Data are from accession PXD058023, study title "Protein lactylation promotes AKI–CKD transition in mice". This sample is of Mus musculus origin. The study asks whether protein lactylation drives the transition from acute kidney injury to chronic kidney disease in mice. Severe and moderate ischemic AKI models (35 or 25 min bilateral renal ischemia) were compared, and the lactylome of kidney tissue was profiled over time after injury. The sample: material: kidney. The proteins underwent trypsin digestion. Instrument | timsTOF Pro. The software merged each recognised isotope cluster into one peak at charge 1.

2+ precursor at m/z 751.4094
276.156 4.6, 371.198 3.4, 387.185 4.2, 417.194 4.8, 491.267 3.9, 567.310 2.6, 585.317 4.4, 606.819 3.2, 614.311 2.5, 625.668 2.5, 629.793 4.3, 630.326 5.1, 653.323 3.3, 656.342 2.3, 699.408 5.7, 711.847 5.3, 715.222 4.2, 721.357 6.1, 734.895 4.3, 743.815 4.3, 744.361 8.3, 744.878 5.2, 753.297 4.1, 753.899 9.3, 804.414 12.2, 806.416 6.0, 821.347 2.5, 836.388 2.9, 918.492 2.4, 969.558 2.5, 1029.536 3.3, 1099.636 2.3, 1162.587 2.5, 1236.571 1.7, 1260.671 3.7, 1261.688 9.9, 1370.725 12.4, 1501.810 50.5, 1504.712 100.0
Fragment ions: 276.156 (y2), 804.414 (y7), 1260.671 (y10), 371.198 (b3), 585.317 (b4), 969.558 (b8), 387.185 (y3-H2O), 1370.725 (y11-H2O), 567.310 (b4-H2O), 1501.810 (p)
Peptide matches:
- LQEK(hib)LSALQEEK - fairly high, 90%
Modified residues: hydroxyisobutyrylation on K4
Calculated monoisotopic mass: 1500.8035 Da
Matched intensity: 31%
Bond coverage: 6 of 11
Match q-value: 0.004
Protein match: G protein pathway suppressor 2 (Gps2, Q921N8)
Position in protein: 72-83
Measured neutral mass: 1500.804 Da
Stretches of unproven order: L1-Q2, S6-L8, Q9-E10, E11-K12